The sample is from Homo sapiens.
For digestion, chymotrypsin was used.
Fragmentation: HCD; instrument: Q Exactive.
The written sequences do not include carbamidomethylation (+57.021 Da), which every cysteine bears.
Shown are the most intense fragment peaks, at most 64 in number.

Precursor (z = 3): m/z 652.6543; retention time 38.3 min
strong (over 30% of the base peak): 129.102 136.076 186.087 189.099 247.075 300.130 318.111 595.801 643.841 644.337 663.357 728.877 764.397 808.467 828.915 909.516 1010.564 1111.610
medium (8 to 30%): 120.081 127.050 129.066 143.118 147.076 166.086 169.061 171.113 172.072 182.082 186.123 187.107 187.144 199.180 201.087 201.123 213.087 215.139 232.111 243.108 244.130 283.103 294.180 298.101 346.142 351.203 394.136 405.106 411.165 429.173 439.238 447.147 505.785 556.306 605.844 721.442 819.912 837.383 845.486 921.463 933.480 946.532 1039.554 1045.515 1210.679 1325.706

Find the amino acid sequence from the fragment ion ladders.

Precursor at m/z 652.6543 and 3+, hence neutral mass 1954.941 Da.

y ions, from the C-terminus, starting at water plus a proton (19.018):
y1 166.086: +147.068 = F
y2 294.180: +128.094 = K
y3 351.203: +57.023 = G
y? 721.442: +370.239 = residues left unassigned
y? 808.467: +87.025 = S
y? 909.516: +101.049 = T
y? 1010.564: +101.048 = T
y? 1111.610: +101.046 = T
y? 1210.679: +99.069 = V
y? 1325.706: +115.027 = D
From: last y ion; to: whole peptide (MH+); difference: 630.24 = residues left unassigned

In the b series, reading runs from the N-terminus and begins at a proton (1.007):
b? 172.072: +171.065 = a mass that would fit G + N
b? 300.130: +128.058 = Q
b? 429.173: +129.043 = E

Between the cleavages of b 429.173 and y 1325.706, by the precursor mass: 202.08 = a mass that would fit A + M, or D + S, or T + T

From these steps alone: {171.065}QE{202.08}DVTTTS{370.239}GKF.

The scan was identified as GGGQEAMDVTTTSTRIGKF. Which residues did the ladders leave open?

- GGG: calculated 171.064, observed 171.065
- AM: calculated 202.078, observed 202.08
- TRI: calculated 370.233, observed 370.239
Whole peptide: calculated 1954.942 Da, measured 1954.941.

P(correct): 0.99
Ion assignments: 166.086 -> y1 | 294.180 -> y2 | 351.203 -> y3 | 721.442 -> y6 | 808.467 -> y7 | 909.516 -> y8 | 1010.564 -> y9 | 505.785 -> y9++ | 1111.610 -> y10 | 556.306 -> y10++ | 1210.679 -> y11 | 605.844 -> y11++ | 1325.706 -> y12 | 663.357 -> y12++ | 728.877 -> y13++ | 764.397 -> y14++ | 828.915 -> y15++ | 921.463 -> y17++ | 172.072 -> b3 | 300.130 -> b4 | 429.173 -> b5 | 819.912 -> y15-H2O++ | 283.103 -> b4-NH3 | 411.165 -> b5-H2O | 143.118 -> internal IG-CO | 171.113 -> internal IG | 186.087 -> internal GQ | 186.123 -> internal GK | 201.087 -> internal EA | 201.123 -> internal VT | 243.108 -> internal GGQ | 247.075 -> internal MD | 318.111 -> internal AMD | 346.142 -> internal MDV | 120.081 -> F immonium